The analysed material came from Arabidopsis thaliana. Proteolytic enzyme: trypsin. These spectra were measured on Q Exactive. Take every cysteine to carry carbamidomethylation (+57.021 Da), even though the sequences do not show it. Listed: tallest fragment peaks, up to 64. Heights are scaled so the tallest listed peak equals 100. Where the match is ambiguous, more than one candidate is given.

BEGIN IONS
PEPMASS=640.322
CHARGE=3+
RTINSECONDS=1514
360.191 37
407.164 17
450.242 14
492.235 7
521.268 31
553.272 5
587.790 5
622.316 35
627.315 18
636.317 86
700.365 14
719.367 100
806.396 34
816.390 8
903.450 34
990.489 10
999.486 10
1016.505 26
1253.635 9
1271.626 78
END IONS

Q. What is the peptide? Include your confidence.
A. YENLKPPSSPSPTASSTR
Confidence: 99%

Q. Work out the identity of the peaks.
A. 360.19 is y7++, 521.27 is y5, 587.79 is y12++, 622.32 is y6, 627.32 is y13-H2O++, 636.32 is y13++, 700.37 is y14++, 719.37 is y7, 806.40 is y8, 903.45 is y9, 990.49 is y10, 999.49 is b9-NH3, 1016.51 is b9, 1271.63 is y13

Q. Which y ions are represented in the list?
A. y5, y6, y7, y8, y9, y10, y12, y13 and y14.

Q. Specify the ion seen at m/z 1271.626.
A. m/z 1271.626 is due to y13, that is, the last 13 residues (PPSSPSPTASSTR), charge 1+.

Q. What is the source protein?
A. Protein TIC 62, chloroplastic (TIC62, Q8H0U5), residues 451 to 468; the same sequence is also encoded elsewhere (other genes: 4).

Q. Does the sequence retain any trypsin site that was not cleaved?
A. None present.